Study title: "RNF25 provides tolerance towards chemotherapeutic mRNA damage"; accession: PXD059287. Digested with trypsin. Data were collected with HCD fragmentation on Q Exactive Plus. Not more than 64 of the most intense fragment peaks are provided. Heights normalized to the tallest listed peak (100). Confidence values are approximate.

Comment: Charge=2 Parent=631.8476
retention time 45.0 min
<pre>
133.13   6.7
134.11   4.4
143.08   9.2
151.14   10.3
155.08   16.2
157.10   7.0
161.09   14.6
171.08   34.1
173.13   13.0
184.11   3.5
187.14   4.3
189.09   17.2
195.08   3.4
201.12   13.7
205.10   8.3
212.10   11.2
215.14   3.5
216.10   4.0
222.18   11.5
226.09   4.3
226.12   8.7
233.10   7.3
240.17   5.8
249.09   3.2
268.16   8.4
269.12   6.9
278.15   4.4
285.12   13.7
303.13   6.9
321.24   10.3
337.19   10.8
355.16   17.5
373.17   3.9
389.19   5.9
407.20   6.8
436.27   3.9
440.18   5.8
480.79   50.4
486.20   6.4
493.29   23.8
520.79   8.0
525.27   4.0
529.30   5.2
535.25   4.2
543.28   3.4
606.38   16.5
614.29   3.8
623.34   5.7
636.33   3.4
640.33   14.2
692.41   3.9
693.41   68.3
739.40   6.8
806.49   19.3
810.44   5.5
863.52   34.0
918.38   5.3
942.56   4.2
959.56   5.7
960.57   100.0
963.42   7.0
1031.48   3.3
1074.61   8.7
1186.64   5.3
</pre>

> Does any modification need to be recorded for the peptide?
Yes. The peptide carries the following: a SILAC label on K13.

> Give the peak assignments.
151.14 y1 +K(+4.03)
222.18 y2 +A
321.24 y3 +V
436.27 y4 +D
493.29 y5 +G
606.38 y6 +I
693.41 y7 +S
806.49 y8 +I
863.52 y9 +G
960.57 y10 +P
480.79 y10^2+
1074.61 y11 +N
189.09 b2 +ST
303.13 b3 +N
133.13 y1-18
134.11 y1-17
942.56 y10-18
529.30 y11-17^2+
171.08 b2-18
285.12 b3-18
440.18 b5-17
161.09 a2
623.34 parent-17^2+
155.08 PG internal
173.13 IS-28 internal
184.11 NP-28 internal
201.12 IS internal
212.10 NP internal
216.10 TN internal
268.16 PGI internal
269.12 NPG internal
373.17 SIGD internal

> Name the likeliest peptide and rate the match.
* STNPGISIGDVAK(+4.03), 99%

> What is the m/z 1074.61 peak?
m/z 1074.61 is labelled y11, which refers to the last 11 residues (NPGISIGDVAK), charge 1+.

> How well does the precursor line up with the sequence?
The calculated m/z equals 631.8481; accordingly, the error equals -0.7 ppm.